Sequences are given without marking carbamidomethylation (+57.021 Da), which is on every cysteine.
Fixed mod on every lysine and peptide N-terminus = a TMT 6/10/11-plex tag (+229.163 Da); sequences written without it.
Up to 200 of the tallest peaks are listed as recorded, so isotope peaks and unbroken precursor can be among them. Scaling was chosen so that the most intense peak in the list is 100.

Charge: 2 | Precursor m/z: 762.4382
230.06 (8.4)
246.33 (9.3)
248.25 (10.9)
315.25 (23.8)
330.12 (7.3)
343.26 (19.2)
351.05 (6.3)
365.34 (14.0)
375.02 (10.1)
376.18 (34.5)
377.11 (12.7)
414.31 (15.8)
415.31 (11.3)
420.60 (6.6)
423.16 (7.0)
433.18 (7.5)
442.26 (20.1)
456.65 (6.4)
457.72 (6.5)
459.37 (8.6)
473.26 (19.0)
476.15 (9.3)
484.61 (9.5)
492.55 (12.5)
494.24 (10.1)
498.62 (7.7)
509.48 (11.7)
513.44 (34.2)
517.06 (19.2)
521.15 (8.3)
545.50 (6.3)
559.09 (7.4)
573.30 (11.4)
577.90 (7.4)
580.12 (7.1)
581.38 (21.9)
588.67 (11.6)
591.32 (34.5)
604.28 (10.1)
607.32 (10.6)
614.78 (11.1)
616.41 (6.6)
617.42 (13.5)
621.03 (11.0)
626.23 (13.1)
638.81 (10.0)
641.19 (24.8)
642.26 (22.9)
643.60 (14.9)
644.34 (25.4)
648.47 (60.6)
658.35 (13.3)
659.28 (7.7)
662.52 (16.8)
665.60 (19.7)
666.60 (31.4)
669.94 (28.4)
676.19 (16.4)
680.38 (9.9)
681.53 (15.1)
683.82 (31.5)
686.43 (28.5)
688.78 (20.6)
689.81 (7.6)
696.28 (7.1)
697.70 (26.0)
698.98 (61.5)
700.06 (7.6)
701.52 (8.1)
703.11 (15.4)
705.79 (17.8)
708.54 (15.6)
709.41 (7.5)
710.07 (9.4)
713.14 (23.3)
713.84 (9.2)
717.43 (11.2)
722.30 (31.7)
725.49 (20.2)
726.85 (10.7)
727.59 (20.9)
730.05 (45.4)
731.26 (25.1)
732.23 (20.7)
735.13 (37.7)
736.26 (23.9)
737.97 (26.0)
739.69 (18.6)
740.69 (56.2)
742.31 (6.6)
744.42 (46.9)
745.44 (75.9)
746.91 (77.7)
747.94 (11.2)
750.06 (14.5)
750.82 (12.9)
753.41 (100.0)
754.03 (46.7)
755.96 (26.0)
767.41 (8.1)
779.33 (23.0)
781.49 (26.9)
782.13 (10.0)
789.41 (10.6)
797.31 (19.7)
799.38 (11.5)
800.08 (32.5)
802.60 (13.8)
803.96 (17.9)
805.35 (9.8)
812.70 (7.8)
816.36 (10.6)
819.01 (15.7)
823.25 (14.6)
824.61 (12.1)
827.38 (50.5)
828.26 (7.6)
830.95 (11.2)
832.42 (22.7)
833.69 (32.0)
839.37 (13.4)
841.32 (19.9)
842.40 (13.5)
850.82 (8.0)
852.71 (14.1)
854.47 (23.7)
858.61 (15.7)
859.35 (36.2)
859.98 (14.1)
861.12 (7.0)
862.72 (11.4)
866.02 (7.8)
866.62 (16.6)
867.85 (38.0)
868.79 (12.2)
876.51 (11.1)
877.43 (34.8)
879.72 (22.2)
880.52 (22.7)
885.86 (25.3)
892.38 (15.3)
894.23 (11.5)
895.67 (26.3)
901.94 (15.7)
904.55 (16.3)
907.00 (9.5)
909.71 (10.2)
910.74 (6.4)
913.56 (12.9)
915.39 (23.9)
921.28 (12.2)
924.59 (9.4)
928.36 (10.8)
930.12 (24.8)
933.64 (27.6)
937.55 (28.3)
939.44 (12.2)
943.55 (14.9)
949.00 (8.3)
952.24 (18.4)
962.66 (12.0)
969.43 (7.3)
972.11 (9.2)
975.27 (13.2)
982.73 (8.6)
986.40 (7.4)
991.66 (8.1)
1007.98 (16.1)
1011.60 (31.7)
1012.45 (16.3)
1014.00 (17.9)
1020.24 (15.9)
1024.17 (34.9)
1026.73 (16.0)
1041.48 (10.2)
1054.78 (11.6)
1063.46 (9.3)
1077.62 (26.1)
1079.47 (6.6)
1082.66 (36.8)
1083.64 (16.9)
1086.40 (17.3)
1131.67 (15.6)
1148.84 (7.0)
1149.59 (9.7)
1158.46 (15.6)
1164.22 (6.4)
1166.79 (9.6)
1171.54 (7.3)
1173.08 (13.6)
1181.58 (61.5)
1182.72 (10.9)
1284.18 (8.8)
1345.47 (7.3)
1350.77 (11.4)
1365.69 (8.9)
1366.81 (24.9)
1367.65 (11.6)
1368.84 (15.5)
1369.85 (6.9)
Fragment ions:
| m/z | ion |
|---|---|
| 376.18 | y1 |
| 591.32 | y4 |
| 648.47 | y5 |
| 779.33 | y6 |
| 880.52 | y7 |
| 1011.60 | y8 |
| 1082.66 | y9 |
| 1181.58 | y10 |
| 343.26 | b1 |
| 442.26 | b2 |
| 513.44 | b3 |
| 644.34 | b4 |
| 745.44 | b5 |
| 876.51 | b6 |
| 933.64 | b7 |
| 1077.62 | b9 |
| 1148.84 | b10 |
| 315.25 | a1 |
| 414.31 | a2 |
| 616.41 | a4 |
| 753.41 | precursor-H2O^2 |
| 377.11 | y1+i |
| 1012.45 | y8+i |
| 1083.64 | y9+i |
| 1182.72 | y10+i |
Potential peptides:
1) LVAMTMGSGAK (prob. 99%)
Modifications: only the fixed ones
Matched intensity: 21%
Bond coverage: 9 of 10
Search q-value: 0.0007
Protein match: Transmembrane protein 98 (TMEM98, Q9Y2Y6)
Residues: 108-118
Taxon: Homo sapiens
Order not shown by the fragments: S8-G9

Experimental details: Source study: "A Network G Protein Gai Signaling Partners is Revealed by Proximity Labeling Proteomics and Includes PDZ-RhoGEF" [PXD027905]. The sample is from Homo sapiens. Proteins were subjected to digestion with trypsin. The instrument in this experiment was Orbitrap Fusion; ions were fragmented by CID. Fragments were measured at unit resolution, so match them within 0.5 m/z.